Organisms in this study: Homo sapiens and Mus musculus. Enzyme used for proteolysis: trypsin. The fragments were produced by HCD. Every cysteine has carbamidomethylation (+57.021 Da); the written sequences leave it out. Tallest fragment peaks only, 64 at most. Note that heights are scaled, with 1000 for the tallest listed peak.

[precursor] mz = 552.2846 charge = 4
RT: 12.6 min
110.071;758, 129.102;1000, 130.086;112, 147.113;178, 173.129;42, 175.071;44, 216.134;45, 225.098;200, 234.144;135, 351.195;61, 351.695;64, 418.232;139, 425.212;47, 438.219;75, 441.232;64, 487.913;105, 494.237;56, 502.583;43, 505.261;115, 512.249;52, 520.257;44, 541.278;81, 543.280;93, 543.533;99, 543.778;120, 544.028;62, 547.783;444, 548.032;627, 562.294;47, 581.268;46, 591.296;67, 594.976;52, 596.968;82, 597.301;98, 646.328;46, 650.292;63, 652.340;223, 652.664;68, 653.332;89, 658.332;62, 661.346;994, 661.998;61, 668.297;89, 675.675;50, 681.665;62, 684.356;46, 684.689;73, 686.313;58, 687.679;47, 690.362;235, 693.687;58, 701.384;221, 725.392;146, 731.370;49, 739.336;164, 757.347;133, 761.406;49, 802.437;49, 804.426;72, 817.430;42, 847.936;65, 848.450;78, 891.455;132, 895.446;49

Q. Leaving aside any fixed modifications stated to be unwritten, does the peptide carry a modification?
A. No reportable modification.

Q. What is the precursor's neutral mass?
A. Take the m/z, subtract 1.00728, multiply what remains by 4, and you get 2205.109 Da.

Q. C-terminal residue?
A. That is lysine (K).

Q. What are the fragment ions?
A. y1 +K at 147.113, y2 +S at 234.144, y4 +PS at 418.232, y5 +S at 505.261, y7 +PV at 701.384, y7^2 at 351.195, y8 +T at 802.437, y12^2 at 661.346, y12^3 at 441.232, y13^2 +K at 725.392, y15^2 +SA at 804.426, y16^2 +S at 847.936, y17^2 +S at 891.455, y20^3 +SSL at 690.362, b2 +HS at 225.098, b4 +SL at 425.212, b5 +S at 512.249, b7 +SS at 686.313, b8 +A at 757.347, b14^3 at 502.583, b17^3 +PVS at 596.968, b19^3 +PS at 658.332, y1-18 at 129.102, y1-17 at 130.086, y2-18 at 216.134, y7-17 at 684.356, y12-18^2 at 652.340, b5-18 at 494.237, b6-18 at 581.268, b7-18 at 668.297, b8-18 at 739.336, prec-18^4 at 547.783, prec-17^4 at 548.032, int. SS at 175.071, Imm-H at 110.071, b17^3 13C at 597.301

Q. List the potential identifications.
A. HSSLSSSAKPERHTPVSPSSK
Confidence: 0.99

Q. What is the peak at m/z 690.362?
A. The m/z 690.362 peak is y20^3, meaning the last 20 residues (SSLSSSAKPERHTPVSPSSK), charge 3+.

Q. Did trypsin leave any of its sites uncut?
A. 1 found, after R12.

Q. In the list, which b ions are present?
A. b2, b4, b5, b7, b8, b14, b17 and b19.

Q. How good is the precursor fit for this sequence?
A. The calculated m/z comes out at 552.2857, for an error of -2.0 ppm.